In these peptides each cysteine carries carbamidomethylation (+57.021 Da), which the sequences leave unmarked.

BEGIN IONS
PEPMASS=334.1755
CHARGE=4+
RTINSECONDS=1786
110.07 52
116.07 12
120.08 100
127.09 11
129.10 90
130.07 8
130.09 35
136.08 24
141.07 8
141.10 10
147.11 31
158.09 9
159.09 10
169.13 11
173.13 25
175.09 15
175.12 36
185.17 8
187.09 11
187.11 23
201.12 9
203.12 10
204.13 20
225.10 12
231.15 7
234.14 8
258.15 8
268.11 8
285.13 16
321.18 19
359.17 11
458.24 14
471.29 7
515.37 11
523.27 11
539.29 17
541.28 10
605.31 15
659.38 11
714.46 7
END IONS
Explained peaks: 120.08 is Imm-F; 129.10 is y1-H2O; 110.07 is Imm-H; 130.09 is y1-NH3; 147.11 is y1; 187.11 is a2; 321.18 is y3; 605.31 is y5; 458.24 is y4; 234.14 is y2
Candidate: DVKGESLFHSSK
Probability: 0.90
Other possibilities: none
PTMs: none; Chemical formula: C58H92N16O20; Precursor mass error: +4.1 ppm; Backbone bonds with an ion: 5 of 11; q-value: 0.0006; Measured neutral mass: 1332.673 Da; Residues whose order the peaks leave open: D1-L7

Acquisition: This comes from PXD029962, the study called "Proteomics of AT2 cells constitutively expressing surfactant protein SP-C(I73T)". The sample material stems from Mus musculus. Proteins were proteolysed with trypsin. Fragment spectra were generated by HCD and measured on Q Exactive HF.